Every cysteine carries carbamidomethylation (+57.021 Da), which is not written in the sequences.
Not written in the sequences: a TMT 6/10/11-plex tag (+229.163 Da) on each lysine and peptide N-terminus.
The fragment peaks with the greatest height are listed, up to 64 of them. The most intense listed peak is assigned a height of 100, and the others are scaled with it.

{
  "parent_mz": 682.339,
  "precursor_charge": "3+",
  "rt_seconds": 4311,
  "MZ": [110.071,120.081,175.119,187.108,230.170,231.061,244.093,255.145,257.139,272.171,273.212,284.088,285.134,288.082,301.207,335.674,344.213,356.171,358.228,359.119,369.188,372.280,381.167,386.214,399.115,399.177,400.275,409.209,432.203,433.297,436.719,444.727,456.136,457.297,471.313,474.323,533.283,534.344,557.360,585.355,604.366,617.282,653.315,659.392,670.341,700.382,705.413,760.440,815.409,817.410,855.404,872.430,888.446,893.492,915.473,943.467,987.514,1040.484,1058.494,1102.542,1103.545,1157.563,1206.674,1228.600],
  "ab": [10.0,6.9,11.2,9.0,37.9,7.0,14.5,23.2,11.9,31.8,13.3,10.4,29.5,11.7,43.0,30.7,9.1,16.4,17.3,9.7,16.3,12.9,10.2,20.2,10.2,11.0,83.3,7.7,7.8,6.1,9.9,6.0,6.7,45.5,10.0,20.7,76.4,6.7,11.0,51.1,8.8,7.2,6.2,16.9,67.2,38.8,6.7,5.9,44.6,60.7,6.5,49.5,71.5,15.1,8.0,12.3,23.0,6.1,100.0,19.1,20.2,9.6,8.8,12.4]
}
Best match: AVGQDDGADVAFHFNPR
Confidence: very high
Also possible: none
Chemical formula: C87[13C]4H134N25[15N]O28 | Calculated mass: 2043.9965 Da | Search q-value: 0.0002
Annotation:
110.071 → imm. H
120.081 → imm. F
175.119 → y1
230.170 → cleaved tag
231.061 → internal DD
244.093 → internal QD
255.145 → y2-NH3
257.139 → internal FH-CO
272.171 → y2
273.212 → a1
285.134 → internal FH
288.082 → internal DDG
301.207 → b1
335.674 → y5^2+
356.171 → internal AFH
359.119 → internal QDD
369.188 → y3-NH3
372.280 → a2
386.214 → y3
399.177 → internal HFN
400.275 → b2
409.209 → y6^2+
432.203 → internal FHF
444.727 → y7^2+
457.297 → b3
533.283 → y4
557.360 → a4
585.355 → b4
653.315 → y5-NH3
670.341 → y5
700.382 → b5
815.409 → b6
817.410 → y6
855.404 → b7-NH3
872.430 → b7
888.446 → y7
915.473 → a8
943.467 → b8
987.514 → y8
1040.484 → b9-H2O
1058.494 → b9
1102.542 → y9
1103.545 → y9 iso1
1157.563 → b10
1228.600 → b11

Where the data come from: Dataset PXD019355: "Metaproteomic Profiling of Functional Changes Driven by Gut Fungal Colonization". Organism: Mus musculus. Experimental condition: material: jejunal tissue. Peptides were produced with trypsin as the protease. Fragmentation by HCD; spectra measured on Orbitrap Fusion Lumos.